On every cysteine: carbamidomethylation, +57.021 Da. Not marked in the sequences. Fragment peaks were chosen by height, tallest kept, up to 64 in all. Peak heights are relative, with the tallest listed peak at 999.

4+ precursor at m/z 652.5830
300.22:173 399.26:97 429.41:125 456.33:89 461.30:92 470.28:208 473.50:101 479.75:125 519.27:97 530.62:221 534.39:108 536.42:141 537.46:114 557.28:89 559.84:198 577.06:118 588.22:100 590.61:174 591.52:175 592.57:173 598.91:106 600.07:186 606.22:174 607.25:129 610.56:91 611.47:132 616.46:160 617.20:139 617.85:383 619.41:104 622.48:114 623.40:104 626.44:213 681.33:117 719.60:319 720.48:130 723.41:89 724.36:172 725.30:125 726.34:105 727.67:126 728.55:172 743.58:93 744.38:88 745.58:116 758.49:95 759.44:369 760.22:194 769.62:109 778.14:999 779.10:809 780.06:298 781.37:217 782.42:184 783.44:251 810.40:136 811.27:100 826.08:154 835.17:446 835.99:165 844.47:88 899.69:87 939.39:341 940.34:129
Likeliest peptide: LR(+6)EEM(ox)EEITQQQLVHDK(+4)YCK(+4)
Reliability: 0.99
Modifications: a heavy SILAC label on R2, oxidation on M5, a SILAC label on K17 and a SILAC label on K20
Monoisotopic mass: 2606.3016 Da
Precursor mass error: +0.5 ppm
Bonds covered: 5 of 19
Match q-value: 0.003
Species: Homo sapiens
Peak assignments: [(778.14, "y18^3 or y12^2"), (835.17, "y13^2"), (939.39, "b7"), (606.22, "y4"), (826.08, "b13^2 or y13-H2O^2"), (810.40, "b6"), (940.34, "b7+i"), (681.33, "b5"), (769.62, "b12^2 or y12-H2O^2"), (534.39, "b4"), (899.69, "y14^2")]

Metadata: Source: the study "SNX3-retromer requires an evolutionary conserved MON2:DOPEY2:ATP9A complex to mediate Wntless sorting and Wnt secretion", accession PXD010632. Origin (species): Homo sapiens. Sample conditions: strain: RPE-1; material: cell lysate; extract: GFP nanotrap immunoprecipitation; silac channels: GFP (light), GFP-SNX3 (medium), GFP-SNX12 (heavy). The protease here was trypsin. Fragmentation was carried out by CID, with LTQ Orbitrap Velos as the instrument. Expect fragment mass errors of up to 0.5 m/z.